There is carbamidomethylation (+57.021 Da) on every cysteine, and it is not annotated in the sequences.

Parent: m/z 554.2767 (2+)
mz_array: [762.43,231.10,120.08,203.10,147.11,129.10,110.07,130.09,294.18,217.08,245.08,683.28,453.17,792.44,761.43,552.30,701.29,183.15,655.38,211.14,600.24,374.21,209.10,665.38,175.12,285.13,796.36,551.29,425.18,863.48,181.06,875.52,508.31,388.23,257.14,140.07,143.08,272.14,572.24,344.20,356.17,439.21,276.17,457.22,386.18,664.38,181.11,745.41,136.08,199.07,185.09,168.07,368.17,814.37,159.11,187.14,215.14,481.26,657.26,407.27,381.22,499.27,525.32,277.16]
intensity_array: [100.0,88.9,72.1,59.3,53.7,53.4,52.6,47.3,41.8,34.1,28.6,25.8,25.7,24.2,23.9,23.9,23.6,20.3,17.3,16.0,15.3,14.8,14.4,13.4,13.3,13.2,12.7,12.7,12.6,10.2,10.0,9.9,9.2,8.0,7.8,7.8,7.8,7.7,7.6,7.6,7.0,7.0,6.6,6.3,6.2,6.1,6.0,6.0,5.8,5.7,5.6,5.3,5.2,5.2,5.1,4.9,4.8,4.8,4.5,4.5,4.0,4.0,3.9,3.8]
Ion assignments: [(147.11, "y1"), (294.18, "y2"), (407.27, "y3"), (508.31, "y4"), (655.38, "y5"), (792.44, "y6"), (863.48, "y7"), (245.08, "b2"), (453.17, "b4"), (600.24, "b5"), (701.29, "b6"), (814.37, "b7"), (129.10, "y1-18"), (130.09, "y1-17"), (276.17, "y2-18"), (277.16, "y2-17"), (683.28, "b6-18"), (796.36, "b7-18"), (217.08, "a2"), (425.18, "a4"), (572.24, "a5"), (181.11, "int(AH-28)"), (187.14, "int(TI-28)"), (209.10, "int(AH)"), (215.14, "int(TI)"), (257.14, "int(HF-28)"), (285.13, "int(HF)"), (356.17, "int(AHF)"), (368.17, "int(HFT-18)"), (386.18, "int(HFT)"), (457.22, "int(AHFT)"), (499.27, "int(HFTI)"), (110.07, "H immonium"), (120.08, "F immonium")]
What it could be: {"DEAHFTIFK": "99%"}
Mods: none
Chemical formula: C52H74N12O15
Monoisotopic mass: 1106.5397 Da
Backbone bonds with an ion: 7 of 8
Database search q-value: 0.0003
Precursor neutral mass: 1106.539 Da
Order taken from the database: D1-E2

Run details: The study's record names Spodoptera frugiperda and Trichoplusia ni. Sample details: strain: Sf21; material: cells; extract: tryptic peptides, high pH reversed-phase prefractionated; method: MaxQuant Andromeda peak list, HCD FTMS. The enzyme used for digestion was trypsin. Fragment m/z values are singly charged equivalents where a charge could be assigned, and as recorded otherwise.